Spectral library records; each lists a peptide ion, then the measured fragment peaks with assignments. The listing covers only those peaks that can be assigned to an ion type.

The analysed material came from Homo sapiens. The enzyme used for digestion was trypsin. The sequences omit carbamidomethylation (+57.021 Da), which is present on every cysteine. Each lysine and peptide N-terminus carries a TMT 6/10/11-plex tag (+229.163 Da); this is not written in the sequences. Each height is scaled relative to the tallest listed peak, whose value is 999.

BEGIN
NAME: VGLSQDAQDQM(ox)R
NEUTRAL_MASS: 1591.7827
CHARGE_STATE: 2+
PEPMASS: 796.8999
idx;m/z (Th);I(rel);ion
1;112.087;103;imm. R-NH3
2;158.092;100;y1-NH3+
3;175.119;619;y1+
4;230.170;999;intact tag
5;244.091;61;QD internal
6;301.243;376;a1+
7;329.238;262;b1+
8;386.213;499;y3-CH4SO+
9;386.259;114;b2+
10;450.209;73;y3+
11;471.346;82;a3+
12;499.344;81;b3+
13;700.336;342;y6-CH4SO+
14;764.901;378;parent-CH4SO++
15;829.463;538;b6+
16;900.500;100;b7+
17;1143.583;409;b9+
END
Est. probability: 99%

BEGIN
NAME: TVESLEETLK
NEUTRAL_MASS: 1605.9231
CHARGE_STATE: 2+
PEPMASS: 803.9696
idx;m/z (Th);I(rel);ion
1;102.056;22;imm. E
2;201.124;30;SL internal
3;230.170;999;intact tag
4;259.093;20;EE internal
5;303.223;196;a1+
6;330.167;23;ESL internal
7;331.218;551;b1+
8;358.267;25;y1-H2O+
9;376.276;635;y1+
10;402.291;140;a2+
11;412.276;46;b2-H2O+
12;430.286;295;b2+
13;489.360;271;y2+
14;531.334;130;a3+
15;559.329;419;b3+
16;590.408;290;y3+
17;618.364;55;a4+
18;628.350;50;b4-H2O+
19;646.361;346;b4+
20;701.440;44;y4-H2O+
21;719.449;216;y4+
22;731.449;91;a5+
23;741.433;79;b5-H2O+
24;759.445;228;b5+
25;794.963;90;parent-H2O++
26;830.480;32;y5-H2O+
27;848.494;244;y5+
28;860.491;52;a6+
29;888.487;298;b6+
30;961.577;112;y6+
31;989.533;59;a7+
32;1017.530;322;b7+
33;1048.611;238;y7+
34;1090.579;33;a8+
35;1100.563;113;b8-H2O+
36;1118.577;227;b8+
37;1159.639;52;y8-H2O+
38;1177.651;175;y8+
39;1213.660;91;b9-H2O+
40;1231.665;65;b9+
41;1276.719;141;y9+
END
Est. probability: 99%

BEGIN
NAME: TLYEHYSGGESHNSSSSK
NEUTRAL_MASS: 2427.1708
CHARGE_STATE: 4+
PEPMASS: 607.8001
idx;m/z (Th);I(rel);ion
1;110.072;999;imm. H
2;136.076;199;imm. Y
3;225.098;27;SH internal
4;230.171;125;intact tag
5;331.218;39;b1+
6;376.276;50;y1+
7;444.303;120;b2+
8;463.311;103;y2+
9;550.339;96;y3+
10;637.369;47;y4+
11;708.409;78;a4+
12;724.405;125;y5+
13;736.407;307;b4+
14;838.444;97;y6+
END
Est. probability: 99%

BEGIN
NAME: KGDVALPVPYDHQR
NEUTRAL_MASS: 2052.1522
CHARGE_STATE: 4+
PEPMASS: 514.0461
idx;m/z (Th);I(rel);ion
1;110.071;199;imm. H
2;136.076;115;imm. Y
3;175.120;198;y1+
4;230.169;157;intact tag
5;380.243;210;b3++
6;429.778;173;b4++
7;440.239;999;y3+
8;555.264;242;y4+
9;718.327;262;y5+
10;815.386;919;y6+
11;929.581;742;b5+
12;1042.665;615;b6+
END
Est. probability: 99%

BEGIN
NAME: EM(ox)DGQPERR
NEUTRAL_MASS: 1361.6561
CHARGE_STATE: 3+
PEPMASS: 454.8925
idx;m/z (Th);I(rel);ion
1;101.071;264;imm. Q
2;102.055;90;imm. E
3;112.087;320;imm. R-NH3
4;157.108;104;y1-H2O+
5;166.113;344;y2++
6;175.119;999;y1+
7;186.087;171;GQ internal
8;199.108;28;PE-CO internal
9;221.631;26;y3-H2O++
10;227.102;129;PE internal
11;230.170;348;intact tag
12;270.647;106;y4-NH3++
13;279.162;175;y4++
14;314.193;210;y2-NH3+
15;331.219;624;y2+
16;359.212;471;b1+
17;371.702;513;y6++
18;383.204;127;PER internal
19;433.557;58;parent-CH4SO+++
20;442.250;266;y3-H2O+
21;506.246;146;b2+
22;540.289;830;y4-NH3+
23;614.298;446;b4-CH4SO+
24;621.273;90;b3+
25;678.297;58;b4+
26;725.368;32;y6-NH3+
27;742.356;192;b5-CH4SO+
28;968.452;48;b7-CH4SO+
END
Est. probability: 99%

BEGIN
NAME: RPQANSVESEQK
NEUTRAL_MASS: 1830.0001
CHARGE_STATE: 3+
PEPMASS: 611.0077
idx;m/z (Th);I(rel);ion
1;102.055;224;imm. E
2;230.169;999;intact tag
3;376.275;805;y1+
4;386.271;139;b1+
5;487.304;205;y2-NH3+
6;504.334;535;y2+
7;556.307;154;b8++
8;594.354;152;b3-NH3+
9;633.378;287;y3+
10;665.391;134;b4-NH3+
11;720.410;837;y4+
12;849.452;758;y5+
13;883.498;153;b6+
14;982.563;150;b7+
15;1111.599;171;b8+
END
Est. probability: 99%